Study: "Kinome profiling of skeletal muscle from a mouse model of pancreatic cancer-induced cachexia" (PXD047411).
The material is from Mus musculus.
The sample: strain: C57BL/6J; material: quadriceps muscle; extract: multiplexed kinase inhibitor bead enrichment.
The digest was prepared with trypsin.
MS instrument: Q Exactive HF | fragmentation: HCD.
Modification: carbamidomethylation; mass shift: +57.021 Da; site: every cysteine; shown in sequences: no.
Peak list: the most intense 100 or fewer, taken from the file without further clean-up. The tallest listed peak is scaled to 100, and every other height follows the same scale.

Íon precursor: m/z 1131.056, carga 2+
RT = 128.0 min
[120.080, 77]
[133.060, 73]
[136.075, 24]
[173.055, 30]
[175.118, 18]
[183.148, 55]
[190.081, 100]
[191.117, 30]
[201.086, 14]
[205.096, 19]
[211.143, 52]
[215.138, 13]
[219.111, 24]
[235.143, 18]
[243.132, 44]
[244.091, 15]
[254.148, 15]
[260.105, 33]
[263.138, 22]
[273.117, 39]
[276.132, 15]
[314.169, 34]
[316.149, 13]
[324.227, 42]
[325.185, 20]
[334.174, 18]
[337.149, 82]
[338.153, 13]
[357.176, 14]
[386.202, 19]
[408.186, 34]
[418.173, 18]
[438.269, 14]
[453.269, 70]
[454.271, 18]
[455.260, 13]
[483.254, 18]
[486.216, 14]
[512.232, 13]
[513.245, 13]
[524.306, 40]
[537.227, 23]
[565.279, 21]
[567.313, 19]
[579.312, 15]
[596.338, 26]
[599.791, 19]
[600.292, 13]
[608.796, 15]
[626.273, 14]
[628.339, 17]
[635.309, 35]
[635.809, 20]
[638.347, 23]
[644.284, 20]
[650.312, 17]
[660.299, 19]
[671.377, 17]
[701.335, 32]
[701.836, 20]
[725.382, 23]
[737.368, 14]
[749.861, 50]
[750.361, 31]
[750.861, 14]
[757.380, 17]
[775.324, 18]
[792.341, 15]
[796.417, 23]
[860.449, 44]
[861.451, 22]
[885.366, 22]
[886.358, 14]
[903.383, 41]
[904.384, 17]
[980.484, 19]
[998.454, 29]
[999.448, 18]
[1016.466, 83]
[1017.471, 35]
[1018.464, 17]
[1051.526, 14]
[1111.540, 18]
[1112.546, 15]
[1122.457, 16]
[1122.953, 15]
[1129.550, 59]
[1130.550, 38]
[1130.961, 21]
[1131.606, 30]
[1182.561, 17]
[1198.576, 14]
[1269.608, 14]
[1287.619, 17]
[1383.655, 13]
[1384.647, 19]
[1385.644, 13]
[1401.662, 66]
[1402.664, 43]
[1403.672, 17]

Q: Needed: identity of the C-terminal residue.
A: N = asparagine.

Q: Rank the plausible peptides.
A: MQGTLEDQIISANPLLEAFGN
Confidence: 0.98

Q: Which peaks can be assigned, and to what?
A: 120.08 = imm F | 133.06 = y1+ | 173.06 = y2-NH3+ | 183.15 = int. PL-CO | 190.08 = y2+ | 191.12 = int. AF-CO | 201.09 = int. EA | 205.10 = int. FG | 211.14 = int. PL | 215.14 = int. TL | 219.11 = int. AF | 243.13 = int. LE | 244.09 = int. DQ | 260.11 = b2+ | 273.12 = int. SAN | 276.13 = int. AFG | 314.17 = int. LEA | 324.23 = int. PLL | 325.19 = int. NPL | 337.15 = y3+ | 338.15 = y3+ isotope | 357.18 = int. DQI | 386.20 = int. ISAN | 408.19 = y4+ | 418.17 = b4+ | 438.27 = int. NPLL | 453.27 = int. PLLE | 454.27 = int. PLLE isotope | 486.22 = int. LEDQ | 513.25 = b5-H2O+ | 524.31 = int. PLLEA | 537.23 = y5+ | 650.31 = y6+ | 660.30 = b6+ | 671.38 = int. PLLEAF | 775.32 = b7+ | 860.45 = y8+ | 861.45 = y8+ isotope | 885.37 = b8-H2O+ | 886.36 = b8-NH3+ | 903.38 = b8+ | 904.38 = b8+ isotope | 998.45 = b9-H2O+ | 999.45 = b9-H2O+ isotope | 1016.47 = b9+ | 1017.47 = b9+ isotope | 1111.54 = b10-H2O+ | 1112.55 = b10-H2O+ isotope | 1198.58 = b11-H2O+ | 1269.61 = b12-H2O+ | 1287.62 = b12+ | 1383.66 = b13-H2O+ | 1384.65 = b13-NH3+ | 1385.64 = b13-NH3+ isotope | 1401.66 = b13+ | 1402.66 = b13+ isotope | 1403.67 = b13+ 2nd isotope

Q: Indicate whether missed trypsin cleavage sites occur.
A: No, none.

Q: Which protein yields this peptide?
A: Myosin-2 (Myh2, G3UW82), residues 215 to 235 (shared; other genes: 3).

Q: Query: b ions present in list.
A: b2, b4, b6, b7, b8, b9, b12 and b13.